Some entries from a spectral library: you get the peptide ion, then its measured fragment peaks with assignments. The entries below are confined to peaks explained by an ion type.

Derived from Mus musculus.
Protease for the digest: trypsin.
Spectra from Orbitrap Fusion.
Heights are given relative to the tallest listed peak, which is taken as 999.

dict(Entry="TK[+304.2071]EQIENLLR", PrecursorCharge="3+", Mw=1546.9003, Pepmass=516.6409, peakList=[(175.1192, 359, "y1+"), (244.0933, 126, "int EN"), (271.1772, 172, "y2-NH3+"), (288.2040, 179, "y2+"), (305.2153, 952, "tag ion"), (357.1769, 146, "int IEN"), (401.2880, 160, "y3+"), (434.2572, 150, "y7-H2O++"), (534.3587, 916, "b2+"), (626.3646, 218, "y5-H2O+"), (627.3499, 158, "y5-NH3+"), (644.3745, 999, "y5+"), (663.4015, 180, "b3+"), (757.4594, 677, "y6+"), (791.4587, 188, "b4+"), (868.4911, 145, "y7-NH3+"), (885.5160, 190, "y7+"), (1014.5638, 155, "y8+")])
Est. probability: 0.99

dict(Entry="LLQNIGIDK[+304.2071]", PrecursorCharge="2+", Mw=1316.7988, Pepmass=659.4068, peakList=[(199.1810, 548, "a2+"), (200.1399, 149, "int NI-CO"), (215.1145, 110, "int QN-CO"), (227.1761, 243, "b2+"), (228.1352, 107, "int NI"), (242.1507, 219, "int LQ"), (243.1095, 481, "int QN"), (305.2153, 108, "tag ion"), (355.2354, 183, "b3+"), (356.1941, 255, "int LQN"), (441.2836, 92, "a4+"), (451.3215, 650, "y1+"), (469.2782, 156, "b4+"), (566.3491, 698, "y2+"), (679.4336, 183, "y3+"), (736.4549, 999, "y4+"), (849.5417, 130, "y5+"), (963.5804, 99, "y6+")])
Est. probability: 0.99

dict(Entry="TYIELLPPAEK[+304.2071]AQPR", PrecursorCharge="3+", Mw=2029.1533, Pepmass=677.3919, peakList=[(136.0760, 142, "immonium Y"), (215.1395, 182, "int IE-CO"), (237.1238, 999, "a2+"), (243.1345, 539, "int IE"), (249.1604, 107, "int YI-CO"), (265.1188, 583, "b2+"), (272.1727, 112, "y2+"), (277.1545, 83, "int YI"), (356.2186, 123, "int IEL"), (378.2035, 98, "b3+"), (489.2359, 80, "b4-H2O+"), (600.8566, 300, "y8++"), (640.8703, 83, "y9-NH3++"), (649.3824, 903, "y9++"), (705.9274, 108, "y10++"), (903.5735, 66, "y5+"), (1200.7043, 273, "y8+"), (1280.7312, 75, "y9-NH3+"), (1297.7578, 260, "y9+")])
Est. probability: 0.99

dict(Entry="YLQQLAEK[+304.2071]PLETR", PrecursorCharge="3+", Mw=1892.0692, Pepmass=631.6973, peakList=[(136.0759, 999, "immonium Y"), (158.0928, 93, "y1-NH3+"), (175.1193, 94, "y1+"), (242.1501, 129, "int LQ"), (249.1605, 767, "a2+"), (257.1255, 107, "int QQ"), (276.1673, 405, "y2+"), (277.1553, 139, "b2+"), (305.2151, 188, "tag ion"), (370.2089, 105, "int LQQ"), (405.2143, 111, "b3+"), (524.3274, 144, "y6++"), (615.3475, 581, "y5+"), (624.3700, 328, "y8++"), (633.3907, 140, "int AEK[+304.2071]"), (680.9124, 207, "y9++"), (744.9389, 218, "b10++"), (1247.7277, 93, "y8+")])
Est. probability: 0.99